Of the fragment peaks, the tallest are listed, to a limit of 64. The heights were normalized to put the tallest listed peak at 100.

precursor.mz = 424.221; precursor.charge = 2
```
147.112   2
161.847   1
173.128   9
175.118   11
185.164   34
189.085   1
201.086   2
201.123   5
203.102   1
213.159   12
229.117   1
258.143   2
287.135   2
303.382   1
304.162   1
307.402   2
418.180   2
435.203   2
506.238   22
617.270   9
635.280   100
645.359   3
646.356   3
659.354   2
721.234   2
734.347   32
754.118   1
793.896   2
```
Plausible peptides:
  IVEAMER [0.99]
Mods: none; Molecular formula: C35H62N10O12S; Theoretical neutral mass: 846.4269 Da; Matched intensity: 87%; From protein: Peptidyl-prolyl cis-trans isomerase A (PPIA, P62937); Position in protein: 138-144; Protein's organism: Homo sapiens; Precursor neutral mass: 846.427 Da
Peaks accounted for:
| m/z | ion |
|---|---|
| 175.118 | y1 |
| 304.162 | y2 |
| 435.203 | y3 |
| 506.238 | y4 |
| 635.280 | y5 |
| 734.347 | y6 |
| 213.159 | b2 |
| 287.135 | y2-NH3 |
| 617.270 | y5-H2O |
| 185.164 | a2 |
| 201.086 | EA internal |
| 201.123 | VE-CO internal |
| 229.117 | VE internal |

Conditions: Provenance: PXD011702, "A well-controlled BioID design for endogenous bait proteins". The biological material was derived from Homo sapiens. The sample: strain: HCT116; material: cells; treatment: doxorubicin and biotin; dose: doxorubicin 1 µM; biotin 50 µM; time: 24 h; medium: McCoy's 5A with dialyzed FBS; extract: streptavidin enrichment of biotinylated proteins. Protein digestion was performed with trypsin. Instrument | Q Exactive. Fragments with a clear isotope pattern were recalculated as singly charged ions.